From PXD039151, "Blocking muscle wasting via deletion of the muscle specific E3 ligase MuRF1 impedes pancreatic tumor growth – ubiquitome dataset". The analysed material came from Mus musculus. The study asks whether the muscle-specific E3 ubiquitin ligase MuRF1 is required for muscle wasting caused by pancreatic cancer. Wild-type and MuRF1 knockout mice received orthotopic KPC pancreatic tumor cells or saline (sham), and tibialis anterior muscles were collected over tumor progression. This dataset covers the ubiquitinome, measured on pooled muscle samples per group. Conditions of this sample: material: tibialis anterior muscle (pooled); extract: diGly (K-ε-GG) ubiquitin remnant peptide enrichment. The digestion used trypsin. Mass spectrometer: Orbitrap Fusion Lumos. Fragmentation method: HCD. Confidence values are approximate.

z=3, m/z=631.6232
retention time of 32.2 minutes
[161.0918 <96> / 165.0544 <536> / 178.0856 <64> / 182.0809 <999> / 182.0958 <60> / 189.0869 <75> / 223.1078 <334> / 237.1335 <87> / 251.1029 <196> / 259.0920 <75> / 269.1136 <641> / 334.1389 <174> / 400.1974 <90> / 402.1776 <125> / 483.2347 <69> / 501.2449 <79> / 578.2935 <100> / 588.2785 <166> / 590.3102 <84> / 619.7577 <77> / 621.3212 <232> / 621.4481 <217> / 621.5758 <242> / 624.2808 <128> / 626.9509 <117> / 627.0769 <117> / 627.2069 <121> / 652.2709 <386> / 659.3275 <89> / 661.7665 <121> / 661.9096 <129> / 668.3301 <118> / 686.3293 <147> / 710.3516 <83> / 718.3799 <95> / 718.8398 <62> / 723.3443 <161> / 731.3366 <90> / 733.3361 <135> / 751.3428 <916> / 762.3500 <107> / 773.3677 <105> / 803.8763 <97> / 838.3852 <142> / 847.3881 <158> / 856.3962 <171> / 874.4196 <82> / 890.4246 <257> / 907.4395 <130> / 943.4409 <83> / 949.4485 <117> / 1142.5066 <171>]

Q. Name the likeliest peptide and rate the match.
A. YSTYHVPTKEETSTSY [almost certain]

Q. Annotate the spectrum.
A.
m/z 161.0918: int(ST-CO)
m/z 182.0809: y1
m/z 189.0869: int(ST)
m/z 223.1078: a2
m/z 237.1335: int(HV)
m/z 251.1029: b2
m/z 259.0920: int(EE)
m/z 269.1136: y2
m/z 334.1389: b3-H2O
m/z 400.1974: int(YHV)
m/z 402.1776: int(TYH)
m/z 501.2449: int(TYHV)
m/z 624.2808: a5
m/z 652.2709: b5
m/z 718.8398: b12²⁺
m/z 723.3443: a6
m/z 733.3361: b6-H2O
m/z 751.3428: b6
m/z 762.3500: b13²⁺
m/z 803.8763: b14-H2O²⁺
m/z 847.3881: b15-H2O²⁺
m/z 856.3962: b15²⁺
m/z 949.4485: b8